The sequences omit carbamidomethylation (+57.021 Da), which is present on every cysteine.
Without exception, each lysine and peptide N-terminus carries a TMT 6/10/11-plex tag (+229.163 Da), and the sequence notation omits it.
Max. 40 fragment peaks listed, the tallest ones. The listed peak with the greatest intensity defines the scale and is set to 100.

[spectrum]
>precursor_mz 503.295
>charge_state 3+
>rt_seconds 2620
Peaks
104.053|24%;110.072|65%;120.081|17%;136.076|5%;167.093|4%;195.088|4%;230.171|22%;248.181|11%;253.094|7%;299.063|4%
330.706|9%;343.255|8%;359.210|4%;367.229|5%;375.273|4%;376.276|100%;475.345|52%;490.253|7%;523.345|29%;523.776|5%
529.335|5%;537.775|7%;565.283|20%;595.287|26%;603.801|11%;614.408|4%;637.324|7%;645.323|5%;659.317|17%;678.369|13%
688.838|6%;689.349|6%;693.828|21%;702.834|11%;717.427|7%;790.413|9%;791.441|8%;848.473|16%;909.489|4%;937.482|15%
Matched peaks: 376.276 [y1 +K]; 523.345 [y2 +F]; 330.706 [y3²⁺ +H]; 717.427 [y4 +G]; 565.283 [b3 +YGD]; 678.369 [b4 +L]; 848.473 [b6 +LG]; 167.093 [GH-CO internal]; 195.088 [GH internal]; 110.072 [H immonium]; 120.081 [F immonium]; 136.076 [Y immonium]; 230.171 [intact tag]
Sequences that fit:
* YGDLLGHFK 99%
Modified residues: only the fixed ones; Formula: C66[13C]8H112N14[15N]2O17; Share of listed intensity explained: 52%; Cleavages seen: 6 of 8; Residues whose order the peaks leave open: Y1-D3

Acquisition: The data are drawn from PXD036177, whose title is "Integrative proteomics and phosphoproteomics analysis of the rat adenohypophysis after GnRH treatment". Origin (species): Rattus norvegicus. Conditions of this sample: material: adenohypophysis; multiplexed conditions: negative control and GnRH (gonadorelin) treated. Proteins were proteolysed with trypsin. Measured on Q Exactive HF (HCD).